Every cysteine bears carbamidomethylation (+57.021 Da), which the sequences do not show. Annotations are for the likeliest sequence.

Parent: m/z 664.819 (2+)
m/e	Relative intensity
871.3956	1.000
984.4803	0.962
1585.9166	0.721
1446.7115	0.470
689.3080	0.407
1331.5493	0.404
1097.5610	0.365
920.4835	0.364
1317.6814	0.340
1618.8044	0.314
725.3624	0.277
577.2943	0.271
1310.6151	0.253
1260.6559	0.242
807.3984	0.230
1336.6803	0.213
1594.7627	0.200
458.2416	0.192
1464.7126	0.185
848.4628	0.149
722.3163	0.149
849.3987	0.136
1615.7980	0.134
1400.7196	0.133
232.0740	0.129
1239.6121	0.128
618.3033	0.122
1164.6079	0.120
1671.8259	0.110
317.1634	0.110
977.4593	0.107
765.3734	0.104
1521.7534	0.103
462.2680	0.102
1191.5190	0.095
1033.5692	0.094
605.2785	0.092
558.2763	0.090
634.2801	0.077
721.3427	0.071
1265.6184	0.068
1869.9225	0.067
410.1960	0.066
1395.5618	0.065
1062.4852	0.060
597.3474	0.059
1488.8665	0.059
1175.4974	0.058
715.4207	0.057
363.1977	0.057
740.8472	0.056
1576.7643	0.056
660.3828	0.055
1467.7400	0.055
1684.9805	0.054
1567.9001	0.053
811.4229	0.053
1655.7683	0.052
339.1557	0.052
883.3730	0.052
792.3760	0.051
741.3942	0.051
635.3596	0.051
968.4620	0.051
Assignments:
* 363.1977 = y3+
* 462.2680 = y4+
* 577.2943 = y5+
* 871.3956 = y7+
* 984.4803 = y8+
* 1097.5610 = y9+
* 232.0740 = b2+
* 458.2416 = b4+
* 605.2785 = b5+
* 807.3984 = y7-CH4SO+
* 920.4835 = y8-CH4SO+
* 1033.5692 = y9-CH4SO+
* 317.1634 = a3+
ID: CAIIM[+15.9949]FDVTSR (confidence 99%)
Modified residues: oxidation on M5; Monoisotopic mass: 1327.6264 Da; Matched intensity: 36%; Cleavages seen: 7 of 10; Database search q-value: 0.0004; Termini: one end was not made by the enzyme; Order taken from the database: C1-A2, T9-R11

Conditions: Source organism: Mus musculus. Proteolytic enzyme: trypsin. Recorded on timsTOF Pro. Fragments with a clear isotope pattern were recalculated as singly charged ions.